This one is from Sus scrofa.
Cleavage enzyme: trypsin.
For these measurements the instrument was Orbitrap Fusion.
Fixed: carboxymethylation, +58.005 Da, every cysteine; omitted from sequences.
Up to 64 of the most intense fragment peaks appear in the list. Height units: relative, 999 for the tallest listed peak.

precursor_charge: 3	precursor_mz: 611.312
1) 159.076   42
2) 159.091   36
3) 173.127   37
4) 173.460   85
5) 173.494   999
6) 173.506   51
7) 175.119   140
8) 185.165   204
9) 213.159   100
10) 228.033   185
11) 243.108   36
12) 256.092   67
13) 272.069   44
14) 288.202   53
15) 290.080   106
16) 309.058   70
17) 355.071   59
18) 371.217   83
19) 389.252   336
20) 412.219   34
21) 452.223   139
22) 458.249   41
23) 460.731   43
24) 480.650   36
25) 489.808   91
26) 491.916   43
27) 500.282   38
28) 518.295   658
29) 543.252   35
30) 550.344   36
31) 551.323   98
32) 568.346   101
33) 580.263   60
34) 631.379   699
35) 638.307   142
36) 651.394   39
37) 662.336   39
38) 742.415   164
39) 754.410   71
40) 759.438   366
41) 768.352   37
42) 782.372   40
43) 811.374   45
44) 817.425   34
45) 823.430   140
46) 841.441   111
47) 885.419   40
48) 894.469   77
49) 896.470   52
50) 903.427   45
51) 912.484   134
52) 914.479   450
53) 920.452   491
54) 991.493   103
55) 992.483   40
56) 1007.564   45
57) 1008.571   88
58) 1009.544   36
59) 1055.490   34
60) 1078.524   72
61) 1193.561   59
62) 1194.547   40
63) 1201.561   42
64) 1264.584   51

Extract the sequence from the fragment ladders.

For the precursor at m/z 611.312 in charge state 3+, the neutral mass is 1830.914 Da.

y series | from C-terminus | start H2O + H+ (19.018):
y1 175.119: +156.101 = R
y2 288.202: +113.083 = L/I
y3 389.252: +101.050 = T
y4 518.295: +129.043 = E
y5 631.379: +113.084 = L/I
y6 759.438: +128.059 = Q
y7 920.452: +161.014 = C(+58.01)
y8 991.493: +71.041 = A
y9 1078.524: +87.031 = S
y10 1193.561: +115.037 = D
y11 1264.584: +71.023 = A
Final y -> MH+: 567.34 = a stretch that the mass alone does not identify

b ions in order from the N-terminus, measured from a proton (1.007):
b2 213.159: +212.152 = a mass that would fit L/I + V
b ion 568.346: +355.187 = a stretch that the mass alone does not identify
b ion 754.410: +186.064 = a mass that would fit W, or A + D, or E + G
b ion 841.441: +87.031 = S
b ion 912.484: +71.043 = A
b ion 1201.561: +289.077 = a mass that would fit C(+58.01) + Q

The steps fix {212.152}{355.187}ADSACQLETLR, where a mass stands for residues that they leave open. Each L may be isoleucine.

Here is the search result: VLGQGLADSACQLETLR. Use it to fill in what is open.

212.152 = VL (calculated 212.152)
355.187 = GQGL (calculated 355.186)
Its calculated mass is 1830.915 Da, and the precursor gives 1830.914.

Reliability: very strong
Marked peaks: y1 at 175.12, y2 at 288.20, y3 at 389.25, y4 at 518.30, y5 at 631.38, y6 at 759.44, y7 at 920.45, y7^2 at 460.73, y8 at 991.49, y9 at 1078.52, y10 at 1193.56, y11 at 1264.58, b2 at 213.16, b6 at 568.35, b8 at 754.41, b9 at 841.44, b10 at 912.48, b12 at 1201.56, y4-18 at 500.28, y6-17 at 742.42, y6-18^2 at 371.22, y7-17 at 903.43, y7-17^2 at 452.22, b6-18 at 550.34, b6-17 at 551.32, b9-18 at 823.43, b10-18 at 894.47, b11-18 at 1055.49, a2 at 185.17, internal-SA at 159.08, internal-GQG at 243.11, internal-CQ at 290.08